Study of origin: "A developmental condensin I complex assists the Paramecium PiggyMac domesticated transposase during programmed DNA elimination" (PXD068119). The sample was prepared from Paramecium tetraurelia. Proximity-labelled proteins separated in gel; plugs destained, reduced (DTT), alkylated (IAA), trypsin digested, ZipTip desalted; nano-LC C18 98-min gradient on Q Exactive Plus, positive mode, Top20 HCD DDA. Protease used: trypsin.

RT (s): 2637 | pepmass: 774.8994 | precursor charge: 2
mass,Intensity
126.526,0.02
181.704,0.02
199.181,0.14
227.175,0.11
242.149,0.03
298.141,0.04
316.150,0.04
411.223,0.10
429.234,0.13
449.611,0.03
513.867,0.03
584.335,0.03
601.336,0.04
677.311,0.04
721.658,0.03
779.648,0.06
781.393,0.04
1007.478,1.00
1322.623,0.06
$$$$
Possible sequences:
1. LIDSIPENYQTQK (prob. 0.90)
PTMs: none; Theoretical neutral mass: 1547.7831 Da; Matched intensity: 81%; Backbone bonds with an ion: 3 of 12; Protein match: CCHC-type domain-containing protein (GSPATT00001483001, A0CWW3); Location: 241-253; Organism: Paramecium tetraurelia; Neutral mass: 1547.784 Da; Stretches of unproven order: D3-S4, P6-K13
Fragment assignments:
mz,ion
199.181,a_2
227.175,b_2
298.141,int. IDS-H2O
316.150,int. IDS
411.223,b_4-H2O
429.234,b_4
1007.478,y_8
1322.623,y_11